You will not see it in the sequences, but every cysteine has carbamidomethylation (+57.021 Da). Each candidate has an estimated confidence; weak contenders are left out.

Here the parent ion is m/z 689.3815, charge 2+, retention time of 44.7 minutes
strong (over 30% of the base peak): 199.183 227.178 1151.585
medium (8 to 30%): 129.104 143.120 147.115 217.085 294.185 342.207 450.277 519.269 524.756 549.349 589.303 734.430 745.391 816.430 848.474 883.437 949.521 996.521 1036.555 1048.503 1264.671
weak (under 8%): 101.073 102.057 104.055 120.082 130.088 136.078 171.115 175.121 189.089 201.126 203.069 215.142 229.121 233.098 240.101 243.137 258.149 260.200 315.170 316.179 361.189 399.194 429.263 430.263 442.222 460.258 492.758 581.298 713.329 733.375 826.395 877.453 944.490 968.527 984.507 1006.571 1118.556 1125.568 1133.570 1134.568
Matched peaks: 101.073 = imm Q; 120.082 = imm F; 129.104 = y1-H2O; 130.088 = y1-NH3; 147.115 = y1; 189.089 = internal ST; 199.183 = a2; 201.126 = internal LD-CO; 203.069 = internal DS; 227.178 = b2; 229.121 = internal LD; 294.185 = y2; 342.207 = b3; 450.277 = y4; 549.349 = y5; 734.430 = y7; 848.474 = y8; 949.521 = y9; 1036.555 = y10; 1133.570 = y11-H2O; 1134.568 = y11-NH3; 1151.585 = y11; 1264.671 = y12
Proposed peptide: ILDSTNGQVGVFK 99%
Modifications: none
Elemental formula: C61H100N16O20
Monoisotopic mass: 1376.7300 Da
Precursor mass error: +13.4 ppm
Backbone bonds with an ion: 10 of 12
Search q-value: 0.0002
From protein: HpcH/HpaI aldolase/citrate lyase family protein (RAK27_13175, A0AAW9JWD8)
Species: Carnobacterium maltaromaticum
Measured neutral mass: 1376.748 Da
Another precursor seems to contribute: RPNTDELGLEQAGVEVGER [z=3] - 175.121 = y1; 361.189 = y3; 460.258 = y4; 589.303 = y5; 713.329 = b6; 745.391 = y7; 816.430 = y8; 883.437 = b8; 944.490 = y9; 996.521 = b9; 1125.568 = b10

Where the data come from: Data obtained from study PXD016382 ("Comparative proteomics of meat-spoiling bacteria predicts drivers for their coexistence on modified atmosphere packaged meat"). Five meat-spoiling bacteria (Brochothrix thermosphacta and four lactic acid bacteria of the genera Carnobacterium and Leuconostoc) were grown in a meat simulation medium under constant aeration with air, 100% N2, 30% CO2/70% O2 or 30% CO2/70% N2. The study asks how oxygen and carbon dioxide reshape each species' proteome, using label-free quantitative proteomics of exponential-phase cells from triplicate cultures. Experimental condition: material: bacterial cells; medium: meat simulation medium; time: exponential growth phase. Digested with trypsin. Peptides were fragmented with HCD and the spectra were recorded on Q Exactive HF-X.